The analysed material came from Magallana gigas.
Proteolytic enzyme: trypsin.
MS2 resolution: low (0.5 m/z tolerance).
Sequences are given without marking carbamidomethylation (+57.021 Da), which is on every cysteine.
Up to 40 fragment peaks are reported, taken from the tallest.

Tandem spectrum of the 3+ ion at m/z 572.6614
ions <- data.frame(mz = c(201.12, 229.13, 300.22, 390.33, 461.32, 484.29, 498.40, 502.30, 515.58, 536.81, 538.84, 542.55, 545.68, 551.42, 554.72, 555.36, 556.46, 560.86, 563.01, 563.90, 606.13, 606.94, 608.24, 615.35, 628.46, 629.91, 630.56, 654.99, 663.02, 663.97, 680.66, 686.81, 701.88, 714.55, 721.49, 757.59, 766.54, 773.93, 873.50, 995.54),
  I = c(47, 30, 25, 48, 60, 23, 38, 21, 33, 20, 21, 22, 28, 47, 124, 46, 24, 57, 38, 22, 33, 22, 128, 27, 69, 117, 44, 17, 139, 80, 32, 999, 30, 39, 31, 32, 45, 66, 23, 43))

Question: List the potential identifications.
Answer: ALESTIAPIVIFATNR
Confidence: secure, 99%

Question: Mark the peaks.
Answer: {"390.33": "y3", "461.32": "y4", "484.29": "b5-H2O", "498.40": "b10 2+", "502.30": "b5", "551.42": "y10 2+", "554.72": "b11 2+", "608.24": "y5 or y11 2+", "615.35": "b6", "628.46": "b12 2+", "686.81": "b7", "714.55": "b14 2+", "721.49": "y6", "766.54": "y14 2+", "995.54": "b10"}

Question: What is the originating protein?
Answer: RuvB-like helicase (A0A8W8M0T8), residues 324 to 339; the same sequence is also encoded elsewhere (other genes: 5).

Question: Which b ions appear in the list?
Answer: b5, b6, b7, b10, b11, b12 and b14.